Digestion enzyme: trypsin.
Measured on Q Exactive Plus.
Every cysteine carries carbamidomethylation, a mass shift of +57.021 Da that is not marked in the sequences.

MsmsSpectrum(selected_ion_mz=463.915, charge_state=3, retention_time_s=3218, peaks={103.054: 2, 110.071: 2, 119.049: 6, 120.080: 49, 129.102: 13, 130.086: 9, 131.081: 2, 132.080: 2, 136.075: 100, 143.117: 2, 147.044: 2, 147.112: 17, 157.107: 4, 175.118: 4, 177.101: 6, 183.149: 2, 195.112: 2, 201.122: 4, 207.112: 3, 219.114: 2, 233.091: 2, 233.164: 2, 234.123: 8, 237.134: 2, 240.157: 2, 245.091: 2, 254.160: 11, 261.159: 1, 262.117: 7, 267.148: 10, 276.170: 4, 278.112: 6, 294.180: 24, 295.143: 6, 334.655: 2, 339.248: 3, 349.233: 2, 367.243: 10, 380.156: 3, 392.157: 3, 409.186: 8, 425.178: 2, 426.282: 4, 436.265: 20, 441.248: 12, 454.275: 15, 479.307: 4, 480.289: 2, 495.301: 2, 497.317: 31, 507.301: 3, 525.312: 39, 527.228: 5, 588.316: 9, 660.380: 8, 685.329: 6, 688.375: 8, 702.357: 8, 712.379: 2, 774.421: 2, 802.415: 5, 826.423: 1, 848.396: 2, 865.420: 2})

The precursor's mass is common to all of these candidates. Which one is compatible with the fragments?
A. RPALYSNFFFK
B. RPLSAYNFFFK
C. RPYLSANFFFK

The answer is B. b and y ions matched: 8 for A, 12 for B and 8 for C.

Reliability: 0.99
Peak annotations: 120.080 imm(F), 129.102 y1-H2O, 130.086 y1-NH3, 136.075 imm(Y), 147.112 y1, 175.118 b3-H2O++, 201.122 internal-LS, 234.123 internal-NF-CO, 237.134 b2-NH3, 254.160 b2, 262.117 internal-NF, 267.148 internal-FF-CO, 276.170 y2-H2O, 278.112 internal-YN, 294.180 y2, 295.143 internal-FF, 339.248 a3, 349.233 b3-H2O, 367.243 b3, 409.186 internal-NFF, 425.178 internal-YNF, 426.282 a4, 436.265 b4-H2O, 441.248 y3, 454.275 b4, 497.317 a5, 507.301 b5-H2O, 525.312 b5, 588.316 y4, 660.380 a6, 685.329 y5-NH3, 688.375 b6, 702.357 y5, 774.421 a7, 802.415 b7, 848.396 y6-NH3, 865.420 y6